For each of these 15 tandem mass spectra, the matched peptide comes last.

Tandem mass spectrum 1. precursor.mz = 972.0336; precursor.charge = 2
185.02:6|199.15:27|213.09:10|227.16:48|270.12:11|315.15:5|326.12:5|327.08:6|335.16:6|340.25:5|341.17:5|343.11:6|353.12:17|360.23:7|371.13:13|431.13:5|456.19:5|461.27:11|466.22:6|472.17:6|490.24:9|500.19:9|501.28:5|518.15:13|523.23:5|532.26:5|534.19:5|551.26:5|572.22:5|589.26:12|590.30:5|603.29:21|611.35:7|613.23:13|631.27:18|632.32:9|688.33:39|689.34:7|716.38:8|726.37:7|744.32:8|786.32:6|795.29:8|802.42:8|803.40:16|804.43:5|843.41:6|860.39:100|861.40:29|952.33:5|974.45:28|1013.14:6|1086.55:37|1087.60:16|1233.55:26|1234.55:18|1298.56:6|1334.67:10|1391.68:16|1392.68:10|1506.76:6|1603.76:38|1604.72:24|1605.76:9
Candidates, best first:
1. ILLPDGTFLIGDVQTQGR - very strong
Chemical formula: C87H143N23O27 | Cleavages seen: 13 of 17 | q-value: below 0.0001 | Precursor neutral mass: 1942.053 Da
Peak identities: 199.15 a2, 227.16 b2, 340.25 b3, 343.11 y3-17, 360.23 y3, 461.27 y4, 534.19 b5-18, 572.22 y5-17, 589.26 y5, 590.30 y5 isotope, 688.33 y6, 689.34 y6 isotope, 786.32 y7-17, 802.42 y15(2+), 803.40 y7, 804.43 y7 isotope, 843.41 y8-17, 860.39 y8, 861.40 y8 isotope, 1086.55 y10, 1087.60 y10 isotope, 1233.55 y11, 1234.55 y11 isotope, 1334.67 y12, 1391.68 y13, 1392.68 y13 isotope, 1506.76 y14, 1603.76 y15, 1604.72 y15 isotope

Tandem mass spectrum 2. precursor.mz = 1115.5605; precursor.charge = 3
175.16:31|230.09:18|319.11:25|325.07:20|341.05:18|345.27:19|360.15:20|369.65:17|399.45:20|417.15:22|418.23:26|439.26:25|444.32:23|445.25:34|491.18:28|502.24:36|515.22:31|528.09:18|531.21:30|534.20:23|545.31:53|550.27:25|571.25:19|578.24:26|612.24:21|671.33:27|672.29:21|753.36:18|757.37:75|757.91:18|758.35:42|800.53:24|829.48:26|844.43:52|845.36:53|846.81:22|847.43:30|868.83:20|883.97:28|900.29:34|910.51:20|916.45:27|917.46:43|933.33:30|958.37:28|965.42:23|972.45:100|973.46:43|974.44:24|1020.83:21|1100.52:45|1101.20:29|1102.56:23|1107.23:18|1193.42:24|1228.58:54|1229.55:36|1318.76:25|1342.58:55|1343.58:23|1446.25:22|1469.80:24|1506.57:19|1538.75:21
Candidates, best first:
1. GTSC[+57.0215]AAPMVTAISALLMSLQLQQGASPDAEAVR - strong
Chemical formula: C140H238N40O48S3 | Cleavages seen: 10 of 32 | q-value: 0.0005 | Precursor neutral mass: 3343.660 Da
Peak identities: 175.16 y1, 345.27 y3, 545.31 y5, 671.33 y13(2+), 757.37 y7, 829.48 b17-18(2+), 844.43 y8, 958.37 b10-18, 972.45 y10, 973.46 y10 isotope, 1100.52 y11, 1228.58 y12, 1229.55 y12 isotope, 1469.80 y14

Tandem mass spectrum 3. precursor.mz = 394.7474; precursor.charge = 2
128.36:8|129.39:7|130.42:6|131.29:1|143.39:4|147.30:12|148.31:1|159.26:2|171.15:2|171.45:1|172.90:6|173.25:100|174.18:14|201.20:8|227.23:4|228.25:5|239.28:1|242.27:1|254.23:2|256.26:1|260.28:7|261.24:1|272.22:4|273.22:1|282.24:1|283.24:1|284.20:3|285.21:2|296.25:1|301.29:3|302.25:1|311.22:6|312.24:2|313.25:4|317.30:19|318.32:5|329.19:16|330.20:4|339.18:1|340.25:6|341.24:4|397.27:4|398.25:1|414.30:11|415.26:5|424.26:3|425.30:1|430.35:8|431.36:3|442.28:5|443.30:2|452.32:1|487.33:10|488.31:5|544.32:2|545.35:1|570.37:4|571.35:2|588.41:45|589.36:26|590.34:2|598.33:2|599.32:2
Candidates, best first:
1. SITGLGLK - very strong
Chemical formula: C35H65N9O11 | Cleavages seen: 6 of 7 | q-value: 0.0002 | Precursor neutral mass: 787.480 Da
Peak identities: 147.30 y1, 173.25 a2, 201.20 b2, 260.28 y2, 284.20 b3-18, 317.30 y3, 430.35 y4, 431.36 y4 isotope, 487.33 y5, 570.37 y6-18, 588.41 y6

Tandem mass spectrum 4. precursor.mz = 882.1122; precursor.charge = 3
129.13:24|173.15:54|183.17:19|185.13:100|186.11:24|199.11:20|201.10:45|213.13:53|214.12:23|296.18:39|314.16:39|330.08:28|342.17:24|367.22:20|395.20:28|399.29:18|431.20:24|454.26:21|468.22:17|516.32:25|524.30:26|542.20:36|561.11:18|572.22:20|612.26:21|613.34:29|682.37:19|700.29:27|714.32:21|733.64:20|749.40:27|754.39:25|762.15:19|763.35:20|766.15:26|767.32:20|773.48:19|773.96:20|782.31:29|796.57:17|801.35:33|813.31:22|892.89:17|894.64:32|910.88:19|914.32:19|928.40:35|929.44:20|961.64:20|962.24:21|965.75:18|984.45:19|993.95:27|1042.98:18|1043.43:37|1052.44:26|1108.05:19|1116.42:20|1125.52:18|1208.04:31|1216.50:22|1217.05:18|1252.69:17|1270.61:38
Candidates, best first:
1. IVTVETEASEDSIKEVITSAGHTVE - strong
Chemical formula: C112H186N28O45 | Cleavages seen: 9 of 24 | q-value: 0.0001 | Precursor neutral mass: 2643.315 Da
Peak identities: 185.13 a2, 213.13 b2, 296.18 b3-18, 314.16 b3, 330.08 y3-18, 395.20 b4-18, 524.30 b5-18 or y5-18, 542.20 y5, 613.34 y6, 700.29 y7, 754.39 b7-18, 801.35 y8, 914.32 y9, 1042.98 b20-18(2+) or y20-18(2+), 1052.44 y20(2+) or b20(2+), 1116.42 y21(2+), 1216.50 y23(2+), 1270.61 y12

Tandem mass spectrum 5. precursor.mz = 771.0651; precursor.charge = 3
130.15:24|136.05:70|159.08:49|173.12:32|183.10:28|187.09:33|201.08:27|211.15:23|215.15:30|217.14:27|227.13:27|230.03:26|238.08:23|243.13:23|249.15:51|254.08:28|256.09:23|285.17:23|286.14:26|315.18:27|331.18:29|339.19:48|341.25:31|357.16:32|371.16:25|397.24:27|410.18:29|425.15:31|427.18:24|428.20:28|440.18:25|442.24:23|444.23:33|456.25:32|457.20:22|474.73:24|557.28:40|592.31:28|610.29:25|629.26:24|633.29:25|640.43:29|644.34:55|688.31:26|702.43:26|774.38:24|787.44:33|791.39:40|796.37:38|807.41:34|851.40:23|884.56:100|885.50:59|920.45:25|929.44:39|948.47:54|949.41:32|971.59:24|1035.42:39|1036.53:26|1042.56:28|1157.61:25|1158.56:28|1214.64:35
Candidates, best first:
1. YIPSATVTAWDASPFM[+15.9949]IIVGR - strong
Chemical formula: C107H163N25O30S | Cleavages seen: 7 of 20 | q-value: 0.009 | Precursor neutral mass: 2310.173 Da
Peak identities: 136.05 imm Y, 159.08 imm W, 249.15 a2, 331.18 y3, 427.18 y4-17, 444.23 y4, 474.73 y8(2+), 557.28 y5, 633.29 b6, 851.40 y7, 948.47 y8, 949.41 y8 isotope, 1035.42 y9, 1036.53 y9 isotope

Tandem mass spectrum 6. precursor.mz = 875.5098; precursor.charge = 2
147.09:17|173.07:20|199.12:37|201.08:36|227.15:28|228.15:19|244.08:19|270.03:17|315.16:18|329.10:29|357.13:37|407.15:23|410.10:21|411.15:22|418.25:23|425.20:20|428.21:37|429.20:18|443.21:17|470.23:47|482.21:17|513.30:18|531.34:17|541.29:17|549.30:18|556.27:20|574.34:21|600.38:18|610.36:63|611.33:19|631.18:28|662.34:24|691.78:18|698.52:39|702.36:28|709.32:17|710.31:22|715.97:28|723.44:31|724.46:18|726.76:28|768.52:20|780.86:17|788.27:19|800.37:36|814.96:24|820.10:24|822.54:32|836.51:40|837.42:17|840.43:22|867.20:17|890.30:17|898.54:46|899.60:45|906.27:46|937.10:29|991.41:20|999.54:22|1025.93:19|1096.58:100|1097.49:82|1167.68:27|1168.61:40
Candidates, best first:
1. IIGGEIAPTPVGNLGLTK - very strong
Chemical formula: C79H136N20O24 | Cleavages seen: 10 of 17 | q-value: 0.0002 | Precursor neutral mass: 1749.005 Da
Peak identities: 147.09 y1, 199.12 a2, 227.15 b2, 418.25 y4, 470.23 b5, 513.30 y5-18, 531.34 y5, 702.36 y7, 723.44 a8, 898.54 y9, 999.54 y10, 1096.58 y11, 1097.49 y11 isotope, 1167.68 y12

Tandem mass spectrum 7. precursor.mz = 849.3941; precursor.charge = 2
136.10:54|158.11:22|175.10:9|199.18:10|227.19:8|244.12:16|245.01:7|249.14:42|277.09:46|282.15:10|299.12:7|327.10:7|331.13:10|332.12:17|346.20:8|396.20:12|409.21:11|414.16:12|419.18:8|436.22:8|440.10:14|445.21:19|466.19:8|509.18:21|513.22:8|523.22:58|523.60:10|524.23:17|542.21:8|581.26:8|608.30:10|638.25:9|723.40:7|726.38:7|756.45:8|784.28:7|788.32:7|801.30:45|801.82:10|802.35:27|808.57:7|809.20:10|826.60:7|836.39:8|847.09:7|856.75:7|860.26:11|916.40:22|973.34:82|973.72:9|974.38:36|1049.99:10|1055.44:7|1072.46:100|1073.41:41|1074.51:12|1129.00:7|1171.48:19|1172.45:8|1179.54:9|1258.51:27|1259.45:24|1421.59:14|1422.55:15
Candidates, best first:
1. LYYSVVGDYDSFNR - very strong
Chemical formula: C78H108N18O25 | Cleavages seen: 11 of 13 | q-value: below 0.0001 | Precursor neutral mass: 1696.774 Da
Peak identities: 136.10 imm Y, 158.11 y1-17, 175.10 y1, 249.14 a2, 277.09 b2, 419.18 y3-17, 436.22 y3, 440.10 b3, 509.18 b4-18, 523.22 y4, 608.30 b5-18, 638.25 y5, 784.28 y6-17, 801.30 y6, 916.40 y7, 973.34 y8, 1055.44 y9-17, 1072.46 y9, 1073.41 y9 isotope, 1171.48 y10, 1172.45 y10 isotope, 1258.51 y11, 1259.45 y11 isotope, 1421.59 y12, 1422.55 y12 isotope

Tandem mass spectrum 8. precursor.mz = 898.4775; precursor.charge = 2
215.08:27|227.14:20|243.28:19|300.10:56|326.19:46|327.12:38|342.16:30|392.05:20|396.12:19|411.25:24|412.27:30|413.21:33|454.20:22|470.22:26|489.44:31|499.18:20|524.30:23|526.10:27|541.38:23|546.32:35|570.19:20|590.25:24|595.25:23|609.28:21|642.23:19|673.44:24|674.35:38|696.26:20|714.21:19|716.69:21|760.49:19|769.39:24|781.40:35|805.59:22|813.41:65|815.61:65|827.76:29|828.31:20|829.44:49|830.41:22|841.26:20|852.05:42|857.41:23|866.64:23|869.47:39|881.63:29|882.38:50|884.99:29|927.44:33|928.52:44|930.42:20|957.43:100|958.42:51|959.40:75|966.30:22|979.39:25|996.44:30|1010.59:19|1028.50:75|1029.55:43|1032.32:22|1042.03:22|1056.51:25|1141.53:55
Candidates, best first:
1. EISPDLLTSAVEEHKK - strong
Chemical formula: C78H130N20O28 | Cleavages seen: 6 of 15 | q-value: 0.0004 | Precursor neutral mass: 1794.940 Da
Peak identities: 215.08 a2, 412.27 y3, 524.30 y4-17 or b5-18, 541.38 y4, 769.39 y6, 869.47 b8, 927.44 y8, 1028.50 y9, 1029.55 y9 isotope, 1141.53 y10

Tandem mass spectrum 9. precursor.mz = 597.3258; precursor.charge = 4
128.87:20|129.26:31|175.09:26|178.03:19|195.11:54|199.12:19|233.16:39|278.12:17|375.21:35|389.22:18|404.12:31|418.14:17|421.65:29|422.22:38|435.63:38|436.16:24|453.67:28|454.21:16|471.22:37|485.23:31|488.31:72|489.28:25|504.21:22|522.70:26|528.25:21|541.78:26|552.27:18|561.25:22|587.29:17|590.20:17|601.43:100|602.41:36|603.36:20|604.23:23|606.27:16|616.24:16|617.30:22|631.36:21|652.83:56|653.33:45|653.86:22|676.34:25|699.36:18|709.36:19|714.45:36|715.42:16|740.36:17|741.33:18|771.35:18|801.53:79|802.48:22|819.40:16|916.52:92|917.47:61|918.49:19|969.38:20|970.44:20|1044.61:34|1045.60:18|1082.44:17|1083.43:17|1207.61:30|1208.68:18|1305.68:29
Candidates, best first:
1. GHGEKDM[+15.9949]VVIPYKDSLLLLSR - very strong
Chemical formula: C106H176N28O32S | Cleavages seen: 13 of 20 | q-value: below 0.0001 | Precursor neutral mass: 2385.274 Da
Peak identities: 175.09 y1, 195.11 b2, 375.21 y3, 435.63 b8(2+) or y11(3+), 471.22 y4-17, 485.23 b9(2+), 488.31 y4, 489.28 y4 isotope, 541.78 b10(2+), 601.43 y5, 602.41 y5 isotope, 604.23 y10(2+), 606.27 b6-18, 652.83 y11(2+), 709.36 y12(2+) or b19(3+), 714.45 y6, 715.42 y6 isotope, 771.35 b7, 801.53 y7, 802.48 y7 isotope, 916.52 y8, 917.47 y8 isotope, 969.38 b9, 1044.61 y9, 1045.60 y9 isotope, 1082.44 b10, 1207.61 y10, 1208.68 y10 isotope

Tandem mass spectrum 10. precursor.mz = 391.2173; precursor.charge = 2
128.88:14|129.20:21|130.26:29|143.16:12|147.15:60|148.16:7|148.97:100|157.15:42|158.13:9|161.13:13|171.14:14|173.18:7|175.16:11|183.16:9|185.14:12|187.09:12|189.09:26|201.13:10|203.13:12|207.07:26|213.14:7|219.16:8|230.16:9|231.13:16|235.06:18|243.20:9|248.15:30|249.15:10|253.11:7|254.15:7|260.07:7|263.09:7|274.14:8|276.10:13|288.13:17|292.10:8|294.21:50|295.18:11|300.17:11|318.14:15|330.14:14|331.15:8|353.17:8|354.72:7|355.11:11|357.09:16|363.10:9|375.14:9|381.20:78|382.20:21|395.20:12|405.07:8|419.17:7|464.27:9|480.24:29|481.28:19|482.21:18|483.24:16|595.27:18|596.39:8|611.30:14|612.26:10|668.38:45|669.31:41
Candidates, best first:
1. LGMVSFK - very strong
Chemical formula: C36H60N8O9S | Cleavages seen: 6 of 6 | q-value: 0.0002 | Precursor neutral mass: 780.420 Da
Peak identities: 143.16 a2, 147.15 y1, 171.14 b2, 274.14 a3, 294.21 y2, 381.20 y3, 480.24 y4, 611.30 y5, 668.38 y6

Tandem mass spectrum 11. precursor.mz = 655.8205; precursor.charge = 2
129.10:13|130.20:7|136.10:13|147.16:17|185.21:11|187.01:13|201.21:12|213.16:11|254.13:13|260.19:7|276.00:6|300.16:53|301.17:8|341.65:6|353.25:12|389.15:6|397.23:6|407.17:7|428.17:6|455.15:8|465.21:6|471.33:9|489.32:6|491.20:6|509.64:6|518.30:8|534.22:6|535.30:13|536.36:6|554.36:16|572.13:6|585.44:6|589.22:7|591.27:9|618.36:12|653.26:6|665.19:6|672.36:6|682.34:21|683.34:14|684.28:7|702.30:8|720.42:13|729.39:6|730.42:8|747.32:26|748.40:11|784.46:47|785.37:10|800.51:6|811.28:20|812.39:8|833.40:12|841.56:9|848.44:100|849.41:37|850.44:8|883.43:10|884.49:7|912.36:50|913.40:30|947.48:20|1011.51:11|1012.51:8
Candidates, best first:
1. ADLVTEM[+15.9949]QM[+15.9949]IK - very strong
Chemical formula: C54H95N13O20S2 | Cleavages seen: 9 of 10 | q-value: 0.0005 | Precursor neutral mass: 1309.626 Da
Peak identities: 129.10 y1-18, 147.16 y1, 187.01 b2, 260.19 y2, 300.16 b3, 341.65 y5(2+), 389.15 y3-18, 407.17 y3, 518.30 y4-17, 535.30 y4, 536.36 y4 isotope, 682.34 y5, 811.28 y6, 812.39 y6 isotope, 912.36 y7, 913.40 y7 isotope, 1011.51 y8, 1012.51 y8 isotope

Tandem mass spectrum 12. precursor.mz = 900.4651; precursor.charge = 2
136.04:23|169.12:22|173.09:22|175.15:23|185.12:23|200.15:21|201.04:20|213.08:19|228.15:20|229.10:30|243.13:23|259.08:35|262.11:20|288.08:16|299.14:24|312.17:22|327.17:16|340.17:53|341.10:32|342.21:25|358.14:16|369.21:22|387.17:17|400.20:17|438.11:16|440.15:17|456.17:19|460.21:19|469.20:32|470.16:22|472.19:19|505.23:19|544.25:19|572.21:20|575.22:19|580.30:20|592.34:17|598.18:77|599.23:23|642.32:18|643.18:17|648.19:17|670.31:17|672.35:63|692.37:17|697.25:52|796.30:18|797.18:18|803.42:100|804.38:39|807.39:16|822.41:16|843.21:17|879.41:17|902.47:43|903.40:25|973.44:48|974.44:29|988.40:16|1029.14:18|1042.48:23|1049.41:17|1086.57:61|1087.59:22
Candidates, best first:
1. QEVEEVLAVMPSIAER - strong
Chemical formula: C77H130N20O27S | Cleavages seen: 7 of 15 | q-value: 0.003 | Precursor neutral mass: 1798.916 Da
Peak identities: 175.15 y1, 340.17 b3-17, 358.14 y3-17, 469.20 b4-17, 575.22 y5, 598.18 b5-17, 599.23 b5-17 isotope, 672.35 y6, 697.25 b6-17, 803.42 y7, 804.38 y7 isotope, 902.47 y8, 903.40 y8 isotope, 973.44 y9, 974.44 y9 isotope, 1086.57 y10, 1087.59 y10 isotope

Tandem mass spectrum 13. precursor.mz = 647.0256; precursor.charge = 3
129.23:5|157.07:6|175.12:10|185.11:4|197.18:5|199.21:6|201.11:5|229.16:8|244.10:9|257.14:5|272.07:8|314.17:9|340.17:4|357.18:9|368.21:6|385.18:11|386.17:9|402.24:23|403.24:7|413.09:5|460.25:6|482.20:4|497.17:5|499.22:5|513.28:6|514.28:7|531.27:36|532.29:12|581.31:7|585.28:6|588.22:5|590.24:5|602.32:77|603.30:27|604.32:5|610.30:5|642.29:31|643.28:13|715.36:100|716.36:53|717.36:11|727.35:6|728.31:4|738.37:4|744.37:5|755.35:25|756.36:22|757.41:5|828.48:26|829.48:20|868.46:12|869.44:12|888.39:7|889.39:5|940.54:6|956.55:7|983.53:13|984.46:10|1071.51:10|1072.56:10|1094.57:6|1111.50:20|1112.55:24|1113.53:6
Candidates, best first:
1. KQGAQEILDQILAEINR - very strong
Chemical formula: C83H143N25O28 | Cleavages seen: 13 of 16 | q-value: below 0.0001 | Precursor neutral mass: 1938.055 Da
Peak identities: 129.23 b2(2+), 157.07 y1-18, 175.12 y1, 229.16 a2, 257.14 b2, 272.07 y2-17, 314.17 b3, 357.18 a4, 368.21 b4-17, 385.18 b4, 402.24 y3, 403.24 y3 isotope, 514.28 y4-17, 531.27 y4, 532.29 y4 isotope, 585.28 y5-17, 602.32 y5, 603.30 y5 isotope, 642.29 b6, 643.28 b6 isotope, 715.36 y6, 716.36 y6 isotope, 727.35 a7, 738.37 b7-17, 755.35 b7, 828.48 y7, 868.46 b8, 956.55 y8, 983.53 b9, 984.46 b9 isotope, 1071.51 y9, 1094.57 b10-17, 1111.50 b10

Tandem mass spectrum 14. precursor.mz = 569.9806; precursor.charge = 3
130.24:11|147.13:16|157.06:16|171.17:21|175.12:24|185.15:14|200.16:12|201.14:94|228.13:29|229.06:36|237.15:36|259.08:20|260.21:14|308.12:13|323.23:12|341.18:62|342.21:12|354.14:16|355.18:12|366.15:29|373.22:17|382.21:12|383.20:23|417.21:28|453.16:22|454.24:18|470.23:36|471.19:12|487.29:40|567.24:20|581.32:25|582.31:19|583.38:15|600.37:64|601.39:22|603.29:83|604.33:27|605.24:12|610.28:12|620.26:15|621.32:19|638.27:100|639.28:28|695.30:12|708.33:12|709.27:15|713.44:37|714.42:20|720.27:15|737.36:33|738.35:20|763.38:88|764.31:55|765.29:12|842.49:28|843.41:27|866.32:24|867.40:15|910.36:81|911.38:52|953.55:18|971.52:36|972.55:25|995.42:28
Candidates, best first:
1. VHESQGVEELINLIK - very strong
Chemical formula: C75H126N20O25 | Cleavages seen: 13 of 14 | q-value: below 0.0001 | Precursor neutral mass: 1706.920 Da
Peak identities: 147.13 y1, 237.15 b2, 260.21 y2, 366.15 b3, 373.22 y3, 453.16 b4, 470.23 y4-17, 471.19 y4-17 isotope, 487.29 y4, 581.32 b5, 600.37 y5, 601.39 y5 isotope, 610.28 a6, 620.26 b6-18, 638.27 b6, 639.28 b6 isotope, 713.44 y6, 714.42 y6 isotope, 737.36 b7, 738.35 b7 isotope, 842.49 y7, 866.32 b8, 867.40 b8 isotope, 953.55 y8-18, 971.52 y8, 972.55 y8 isotope, 995.42 b9

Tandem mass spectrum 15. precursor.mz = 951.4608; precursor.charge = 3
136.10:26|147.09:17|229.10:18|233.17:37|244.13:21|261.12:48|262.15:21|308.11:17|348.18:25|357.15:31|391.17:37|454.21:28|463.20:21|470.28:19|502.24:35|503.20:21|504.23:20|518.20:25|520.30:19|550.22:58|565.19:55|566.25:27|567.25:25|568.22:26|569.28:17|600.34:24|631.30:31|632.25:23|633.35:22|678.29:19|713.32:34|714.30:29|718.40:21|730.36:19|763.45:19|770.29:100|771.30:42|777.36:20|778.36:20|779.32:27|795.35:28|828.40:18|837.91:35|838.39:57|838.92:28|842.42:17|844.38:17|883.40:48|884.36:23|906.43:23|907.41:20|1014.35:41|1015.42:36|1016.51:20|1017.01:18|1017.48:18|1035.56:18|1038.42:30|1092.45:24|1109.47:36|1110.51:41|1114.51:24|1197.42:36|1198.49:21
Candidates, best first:
1. EPINELVNEAPYLQEVMLGYSDSNK - very strong
Chemical formula: C125H194N30O44S | Cleavages seen: 13 of 24 | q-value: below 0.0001 | Precursor neutral mass: 2851.361 Da
Peak identities: 136.10 imm Y, 147.09 y1, 244.13 y2-17, 261.12 y2, 348.18 y3, 357.15 y6(2+), 454.21 b4, 463.20 y4, 550.22 y5, 565.19 b5-18, 678.29 b6-18, 713.32 y6, 770.29 y7, 771.30 y7 isotope, 777.36 b7-18, 778.36 b7-17, 795.35 b7, 883.40 y8, 884.36 y8 isotope, 1014.35 y9, 1038.42 b9, 1092.45 b10-17, 1109.47 b10

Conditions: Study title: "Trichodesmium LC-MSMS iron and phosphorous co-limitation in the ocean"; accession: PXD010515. The analysed material came from Trichodesmium erythraeum IMS101. Sample details: strain: IMS101. The protease here was trypsin. Data acquired on Orbitrap Fusion. Expect fragment mass errors of up to 0.5 m/z.